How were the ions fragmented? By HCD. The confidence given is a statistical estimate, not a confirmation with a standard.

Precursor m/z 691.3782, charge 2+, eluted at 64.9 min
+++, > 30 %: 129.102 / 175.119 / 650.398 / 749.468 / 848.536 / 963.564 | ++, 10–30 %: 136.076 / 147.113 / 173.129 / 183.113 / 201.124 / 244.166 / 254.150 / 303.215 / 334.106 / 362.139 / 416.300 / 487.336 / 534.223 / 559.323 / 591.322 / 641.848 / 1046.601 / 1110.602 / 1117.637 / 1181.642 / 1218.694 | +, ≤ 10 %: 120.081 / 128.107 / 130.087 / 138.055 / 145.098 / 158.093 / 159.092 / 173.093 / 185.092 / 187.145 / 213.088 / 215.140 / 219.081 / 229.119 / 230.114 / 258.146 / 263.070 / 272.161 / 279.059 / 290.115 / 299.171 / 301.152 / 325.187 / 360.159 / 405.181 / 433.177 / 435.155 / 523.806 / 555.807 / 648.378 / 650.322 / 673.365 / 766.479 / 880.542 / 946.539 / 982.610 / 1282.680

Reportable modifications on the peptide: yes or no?
The answer is yes: oxidation on M4.

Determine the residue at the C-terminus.
R, arginine.

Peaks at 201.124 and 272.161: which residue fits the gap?
The difference is 71.037, which corresponds to alanine (A), residue mass 71.037.

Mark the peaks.
y1 +R at 175.119, y2 +K at 303.215, y3 +L at 416.300, y4 +A at 487.336, y5 +Y at 650.398, y6 +V at 749.468, y7 +V at 848.536, y8 +D at 963.564, y9 +M(ox) at 1110.602, y9^2 at 555.807, y10 +A at 1181.642, y10^2 at 591.322, y11 +T at 1282.680, y11^2 at 641.848, b2 +VT at 201.124, b3 +A at 272.161, b5 +M(ox)D at 534.223, y1-NH3 at 158.093, y8-NH3 at 946.539, y9-CH4SO at 1046.601, y9-CH4SO^2 at 523.806, y10-CH4SO at 1117.637, y10-CH4SO^2 at 559.323, y11-CH4SO at 1218.694, b2-H2O at 183.113, b3-H2O at 254.150, a2 at 173.129, a3 at 244.166, int. TA-CO at 145.098, int. TA at 173.093, int. AM(ox) at 219.081, int. M(ox)D at 263.070, int. AM(ox)D at 334.106, int. M(ox)DV at 362.139, int. AM(ox)DV at 433.177, int. TAM(ox)D at 435.155, Imm-Y at 136.076

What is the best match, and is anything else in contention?
VTAM(ox)DVVYALKR
Probability: 99%

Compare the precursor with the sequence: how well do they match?
Calc. m/z 691.3790, error -1.2 ppm.

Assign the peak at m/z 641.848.
You are looking at y11^2 at m/z 641.848, which corresponds to the last 11 residues (TAMDVVYALKR), charge 2+.

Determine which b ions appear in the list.
b2, b3 and b5.

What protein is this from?
Histone H4 (H4C1, P62805), residues 82 to 93.